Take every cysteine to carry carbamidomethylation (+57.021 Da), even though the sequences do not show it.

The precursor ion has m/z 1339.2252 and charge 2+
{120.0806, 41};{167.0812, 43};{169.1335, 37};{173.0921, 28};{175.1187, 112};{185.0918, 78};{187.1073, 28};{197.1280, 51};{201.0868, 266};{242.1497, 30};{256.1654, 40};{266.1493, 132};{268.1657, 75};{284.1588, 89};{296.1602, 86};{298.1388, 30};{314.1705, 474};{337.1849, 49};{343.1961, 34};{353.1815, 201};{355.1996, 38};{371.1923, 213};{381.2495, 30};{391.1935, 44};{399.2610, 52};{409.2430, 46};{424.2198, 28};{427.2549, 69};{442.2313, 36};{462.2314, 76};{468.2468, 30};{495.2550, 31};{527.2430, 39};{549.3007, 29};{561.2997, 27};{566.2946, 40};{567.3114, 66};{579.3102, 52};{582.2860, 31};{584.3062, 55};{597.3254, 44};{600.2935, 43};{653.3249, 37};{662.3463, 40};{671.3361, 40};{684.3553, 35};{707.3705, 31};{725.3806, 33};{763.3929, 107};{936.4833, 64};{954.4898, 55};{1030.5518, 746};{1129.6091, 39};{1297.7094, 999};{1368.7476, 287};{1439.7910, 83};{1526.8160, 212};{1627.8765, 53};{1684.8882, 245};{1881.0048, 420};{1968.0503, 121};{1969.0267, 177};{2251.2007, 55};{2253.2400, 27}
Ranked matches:
* EALLPSVSPVGTSAAPAVPAVTTVASER: 0.99
Modifications: none | Matched intensity: 80% | Backbone bonds with an ion: 18 of 27 | Protein match: RING-type E3 ubiquitin transferase (LOC118262350, A0A9R0EY02) | Residues: 357-384
Fragment ions: y13 at 1297.7094, y10 at 1030.5518, b3 at 314.1705, y20 at 1881.0048, y14 at 1368.7476, b2 at 201.0868, y18 at 1684.8882, internal PSVS at 371.1923, y16 at 1526.8160, internal PSV-H2O at 266.1493, y21 at 1968.0503, y1 at 175.1187, y7 at 763.3929, internal PSV at 284.1588, b3-H2O at 296.1602, y15 at 1439.7910, internal PS at 185.0918, y4 at 462.2314, internal PAV at 268.1657, b4 at 427.2549, internal PSVSPV at 567.3114, y24 at 2251.2007, y17 at 1627.8765, a4 at 399.2610, internal PV at 197.1280, b4-H2O at 409.2430, y3 at 391.1935, internal PS-H2O at 167.0812, y6 at 662.3463, internal PVGT at 355.1996, internal PV-CO at 169.1335, internal PVGTS at 442.2313, internal PSVSP at 468.2468, internal SV at 187.1073, a2 at 173.0921, y5 at 561.2997

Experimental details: The study's record names Spodoptera frugiperda and Trichoplusia ni. Recorded for this sample: strain: Sf21; material: cells; extract: tryptic peptides, high pH reversed-phase prefractionated; method: MaxQuant Andromeda peak list, HCD FTMS. The protein sample was treated with trypsin for digestion. Fragment m/z values are singly charged equivalents where a charge could be assigned, and as recorded otherwise.